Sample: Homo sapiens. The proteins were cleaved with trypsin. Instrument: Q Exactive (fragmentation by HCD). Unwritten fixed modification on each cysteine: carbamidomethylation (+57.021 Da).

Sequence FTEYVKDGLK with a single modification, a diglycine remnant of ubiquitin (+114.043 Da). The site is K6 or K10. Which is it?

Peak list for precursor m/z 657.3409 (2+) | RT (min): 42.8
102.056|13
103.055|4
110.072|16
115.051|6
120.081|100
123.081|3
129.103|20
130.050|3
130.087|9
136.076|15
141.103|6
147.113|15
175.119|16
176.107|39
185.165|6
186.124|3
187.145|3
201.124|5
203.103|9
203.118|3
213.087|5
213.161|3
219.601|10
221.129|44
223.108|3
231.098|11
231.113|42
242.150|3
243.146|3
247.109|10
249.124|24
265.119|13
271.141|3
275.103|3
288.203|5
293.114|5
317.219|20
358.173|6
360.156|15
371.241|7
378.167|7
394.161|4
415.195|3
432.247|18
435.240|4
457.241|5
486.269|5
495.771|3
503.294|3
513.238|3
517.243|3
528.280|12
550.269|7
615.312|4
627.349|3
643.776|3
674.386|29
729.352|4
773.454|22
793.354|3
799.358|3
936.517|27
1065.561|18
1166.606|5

Modified at K6: FTEYVK(+114.04)DGLK. When tested against y1 at 147.113, y3 at 317.219 and y4 at 432.247, the placement at K6 holds and the placement at K10 does not.

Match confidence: 0.99
Annotation:
102.056	imm. E
120.081	imm. F
129.103	y1-H2O
130.087	y1-NH3
136.076	imm. Y
147.113	y1
203.103	int(TE-CO)
213.087	int(TE-H2O)
221.129	a2
231.098	int(TE)
231.113	b2-H2O
249.124	b2
265.119	int(EY-CO)
275.103	int(EY-H2O)
293.114	int(EY)
317.219	y3
358.173	int(K(+114.04)D)
360.156	b3-H2O
378.167	b3
394.161	int(TEY)
415.195	int(K(+114.04)DG)
432.247	y4
457.241	int(VK(+114.04)D)
528.280	int(K(+114.04)DGL)
674.386	y5
773.454	y6
936.517	y7
1065.561	y8
1166.606	y9